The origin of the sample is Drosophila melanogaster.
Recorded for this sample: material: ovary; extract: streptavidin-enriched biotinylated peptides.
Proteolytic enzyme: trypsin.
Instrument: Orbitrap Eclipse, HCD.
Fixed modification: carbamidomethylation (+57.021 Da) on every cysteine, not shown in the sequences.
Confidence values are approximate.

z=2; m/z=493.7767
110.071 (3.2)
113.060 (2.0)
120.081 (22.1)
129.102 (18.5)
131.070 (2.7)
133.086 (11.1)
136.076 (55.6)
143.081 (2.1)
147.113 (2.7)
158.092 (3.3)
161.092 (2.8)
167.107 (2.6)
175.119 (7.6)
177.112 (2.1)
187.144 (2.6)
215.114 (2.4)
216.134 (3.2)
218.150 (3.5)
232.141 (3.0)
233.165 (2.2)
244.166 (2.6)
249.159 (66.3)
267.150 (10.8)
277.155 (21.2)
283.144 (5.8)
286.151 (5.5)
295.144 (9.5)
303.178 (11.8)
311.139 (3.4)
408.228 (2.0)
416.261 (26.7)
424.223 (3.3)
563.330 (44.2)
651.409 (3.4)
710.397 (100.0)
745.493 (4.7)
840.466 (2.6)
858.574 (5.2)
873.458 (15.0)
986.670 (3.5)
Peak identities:
| m/z | ion |
|---|---|
| 120.081 | imm(F) |
| 136.076 | imm(Y) |
| 158.092 | y(1)-17 |
| 175.119 | y(1) |
| 215.114 | y(2)-17 |
| 232.141 | y(2) |
| 249.159 | a(2) |
| 267.150 | int(FF-28) |
| 277.155 | b(2) |
| 283.144 | int(YF-28) |
| 286.151 | y(3)-17 |
| 295.144 | int(FF) |
| 303.178 | y(3) |
| 311.139 | int(YF) |
| 408.228 | int(FFI) |
| 416.261 | y(4) |
| 424.223 | b(3) |
| 563.330 | y(5) |
| 710.397 | y(6) |
| 873.458 | y(7) |
Top hit: LYFFIAGR
Probability correct: 99%
Could also be: n/a
Modifications: none | Formula: C50H71N11O10 | Calculated monoisotopic mass: 985.5385 Da | Precursor mass error: +0.3 ppm | Bond coverage: 7 of 7 | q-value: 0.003 | Protein match: Glycogen [starch] synthase (Glys, Q9VFC8) | Residues: 355-362 | Observed mass: 985.539 Da